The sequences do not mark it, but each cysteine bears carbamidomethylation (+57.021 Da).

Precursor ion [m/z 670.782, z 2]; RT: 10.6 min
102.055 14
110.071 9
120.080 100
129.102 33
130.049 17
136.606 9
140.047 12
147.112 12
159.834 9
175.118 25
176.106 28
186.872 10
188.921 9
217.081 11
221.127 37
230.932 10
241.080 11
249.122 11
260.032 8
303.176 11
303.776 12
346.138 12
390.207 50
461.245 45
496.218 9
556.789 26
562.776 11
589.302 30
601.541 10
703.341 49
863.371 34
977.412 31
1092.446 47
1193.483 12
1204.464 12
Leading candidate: FTDNCNQASQR [probable, 90%]
PTMs: only the fixed ones
Molecular formula: C52H81N19O21S
Explained intensity: 65%
Backbone bonds with an ion: 10 of 10
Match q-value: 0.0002
Source protein: Uncharacterized protein LOC116304407 isoform X1 (LOC116304407, A0A6P8IS51)
Position in protein: 277-287
Order not fixed by the main ion series: none
Assigned peaks: 120.080 = imm F, 175.118 = y1, 217.081 = int TD, 221.127 = a2, 249.122 = b2, 303.176 = y2, 346.138 = b3-H2O, 390.207 = y3, 461.245 = y4, 589.302 = y5, 703.341 = y6, 863.371 = y7, 977.412 = y8, 1092.446 = y9, 1193.483 = y10

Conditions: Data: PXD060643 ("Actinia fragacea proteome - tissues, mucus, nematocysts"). The sample comes from Actinia fragacea. Recorded for this sample: extract: SDT buffer protein extract, trypsin digest. The digesting enzyme was trypsin. Instrument for these spectra: Q Exactive HF.